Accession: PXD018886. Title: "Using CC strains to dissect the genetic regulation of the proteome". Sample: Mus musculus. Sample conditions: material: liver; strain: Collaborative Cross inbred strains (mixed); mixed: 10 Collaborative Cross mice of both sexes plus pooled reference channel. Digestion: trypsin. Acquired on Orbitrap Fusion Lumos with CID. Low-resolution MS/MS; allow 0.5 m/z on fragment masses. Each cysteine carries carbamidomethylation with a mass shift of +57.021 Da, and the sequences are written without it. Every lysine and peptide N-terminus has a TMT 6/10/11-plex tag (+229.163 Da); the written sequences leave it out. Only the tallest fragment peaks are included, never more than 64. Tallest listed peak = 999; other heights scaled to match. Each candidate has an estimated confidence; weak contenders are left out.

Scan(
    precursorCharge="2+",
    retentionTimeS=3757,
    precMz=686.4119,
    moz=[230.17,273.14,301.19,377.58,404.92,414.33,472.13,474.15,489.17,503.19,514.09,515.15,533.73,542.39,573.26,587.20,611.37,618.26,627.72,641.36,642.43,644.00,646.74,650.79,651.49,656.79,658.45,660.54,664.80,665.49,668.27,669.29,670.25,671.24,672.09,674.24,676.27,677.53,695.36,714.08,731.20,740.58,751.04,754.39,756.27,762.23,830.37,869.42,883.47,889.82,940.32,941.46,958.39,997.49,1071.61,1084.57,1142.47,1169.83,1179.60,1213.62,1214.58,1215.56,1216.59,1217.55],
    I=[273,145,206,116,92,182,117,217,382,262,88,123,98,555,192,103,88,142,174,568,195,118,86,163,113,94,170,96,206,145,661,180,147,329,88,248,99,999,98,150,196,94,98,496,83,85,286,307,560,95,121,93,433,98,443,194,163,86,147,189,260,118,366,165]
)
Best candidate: ALQVLENSLR, 99%
Elemental formula: C57[13C]4H107N16[15N]O18 | Calculated mass: 1370.8085 Da | Share of listed intensity explained: 46% | Backbone bonds with an ion: 8 of 9 | Source protein: Glycine N-acyltransferase-like protein Keg1 (Keg1, Q9DCY0) | Measured neutral mass: 1370.809 Da | Residues the ladder does not order: L9-R10
Fragment assignments: y4 489.17, y5 618.26, y6 731.20, y7 830.37, y8 958.39, y9 1071.61, b1 301.19, b2 414.33, b3 542.39, b4 641.36, b5 754.39, b6 883.47, b7 997.49, b8 1084.57, y4-NH3 472.13, b9-H2O 1179.60, a1 273.14, parent-H2O 2+ 677.53, b4 iso1 642.43